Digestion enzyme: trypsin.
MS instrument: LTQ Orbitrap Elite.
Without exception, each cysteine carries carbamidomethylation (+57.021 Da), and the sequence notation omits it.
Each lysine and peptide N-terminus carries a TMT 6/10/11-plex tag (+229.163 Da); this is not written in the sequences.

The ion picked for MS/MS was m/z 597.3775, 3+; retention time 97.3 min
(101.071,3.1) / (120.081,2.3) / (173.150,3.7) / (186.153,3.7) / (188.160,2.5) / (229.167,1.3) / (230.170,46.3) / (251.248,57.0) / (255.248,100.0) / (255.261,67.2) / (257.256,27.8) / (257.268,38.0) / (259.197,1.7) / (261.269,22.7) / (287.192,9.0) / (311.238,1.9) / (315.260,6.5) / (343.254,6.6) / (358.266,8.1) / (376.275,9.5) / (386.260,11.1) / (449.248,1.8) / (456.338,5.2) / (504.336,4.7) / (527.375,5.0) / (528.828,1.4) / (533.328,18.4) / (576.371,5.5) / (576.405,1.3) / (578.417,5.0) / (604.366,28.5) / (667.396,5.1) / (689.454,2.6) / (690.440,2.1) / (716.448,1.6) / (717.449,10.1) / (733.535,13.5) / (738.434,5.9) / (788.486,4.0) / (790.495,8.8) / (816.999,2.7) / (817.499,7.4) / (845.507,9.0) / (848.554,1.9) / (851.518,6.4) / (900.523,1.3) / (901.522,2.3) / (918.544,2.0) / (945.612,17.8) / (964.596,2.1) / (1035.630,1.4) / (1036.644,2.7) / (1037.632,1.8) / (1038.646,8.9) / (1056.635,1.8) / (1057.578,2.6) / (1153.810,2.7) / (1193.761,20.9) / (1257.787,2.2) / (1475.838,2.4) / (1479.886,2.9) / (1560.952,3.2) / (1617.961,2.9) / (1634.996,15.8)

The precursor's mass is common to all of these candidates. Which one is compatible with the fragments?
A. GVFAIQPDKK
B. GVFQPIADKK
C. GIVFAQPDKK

GVFAIQPDKK, listed as A.

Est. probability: 0.99
Annotation: imm Q = 101.07, imm F = 120.08, intact tag = 230.17, a1 = 259.20, b1 = 287.19, a2 = 358.27, y1 = 376.28, b2 = 386.26, y5-NH3^2 = 528.83, b3 = 533.33, a4 = 576.37, b4 = 604.37, a5 = 689.45, b5 = 717.45, y2 = 733.54, b6 = 845.51, y3 = 848.55, y4 = 945.61, y5-NH3 = 1056.64, b8 = 1057.58, y7 = 1257.79